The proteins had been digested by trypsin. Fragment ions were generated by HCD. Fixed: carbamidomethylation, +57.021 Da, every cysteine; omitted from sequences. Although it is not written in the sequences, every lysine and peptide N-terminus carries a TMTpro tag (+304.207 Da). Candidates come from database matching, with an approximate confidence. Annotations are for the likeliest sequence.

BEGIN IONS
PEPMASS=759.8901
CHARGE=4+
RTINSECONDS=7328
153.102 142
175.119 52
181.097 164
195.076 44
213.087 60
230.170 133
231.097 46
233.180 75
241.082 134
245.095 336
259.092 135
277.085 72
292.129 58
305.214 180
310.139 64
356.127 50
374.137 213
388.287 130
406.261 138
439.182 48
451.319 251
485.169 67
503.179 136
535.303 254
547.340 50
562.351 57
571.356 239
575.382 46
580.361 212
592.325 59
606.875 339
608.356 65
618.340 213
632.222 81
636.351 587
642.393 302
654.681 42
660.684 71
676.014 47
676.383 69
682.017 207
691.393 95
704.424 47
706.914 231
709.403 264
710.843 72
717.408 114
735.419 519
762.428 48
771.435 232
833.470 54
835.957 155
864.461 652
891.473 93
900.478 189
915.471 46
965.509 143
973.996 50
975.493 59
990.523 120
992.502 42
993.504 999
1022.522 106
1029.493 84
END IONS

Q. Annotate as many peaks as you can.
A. 451.319 is y1 | 580.361 is y2 | 709.403 is y3 | 571.356 is y4²⁺ | 606.875 is y5²⁺ | 642.393 is y6²⁺ | 706.914 is y7²⁺ | 771.435 is y8²⁺ | 835.957 is y9²⁺ | 900.478 is y10²⁺ | 973.996 is y11²⁺ | 1022.522 is y12²⁺ | 682.017 is y12³⁺ | 406.261 is b1 | 535.303 is b2 | 636.351 is b3 | 735.419 is b4 | 864.461 is b5 | 993.504 is b6 | 562.351 is y2-H2O | 691.393 is y3-H2O | 762.428 is y8-H2O²⁺ | 891.473 is y10-H2O²⁺ | 990.523 is y12-CH4SO²⁺ | 618.340 is b3-H2O | 717.408 is b4-H2O | 975.493 is b6-H2O | 608.356 is a3 | 965.509 is a6 | 213.087 is internal ET-H2O | 231.097 is internal ET | 241.082 is internal EE-H2O | 245.095 is internal PM[Oxidation] | 259.092 is internal EE | 277.085 is internal M[Oxidation]E | 356.127 is internal EPM[Oxidation]-H2O | 374.137 is internal EPM[Oxidation] | 503.179 is internal EEPM[Oxidation] | 575.382 is internal AAK | 632.222 is internal PM[Oxidation]EEE | 704.424 is internal EAAK | 305.214 is whole tag

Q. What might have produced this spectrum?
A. TETVEEPM[Oxidation]EEEEAAKEEK
Assignment confidence: 99%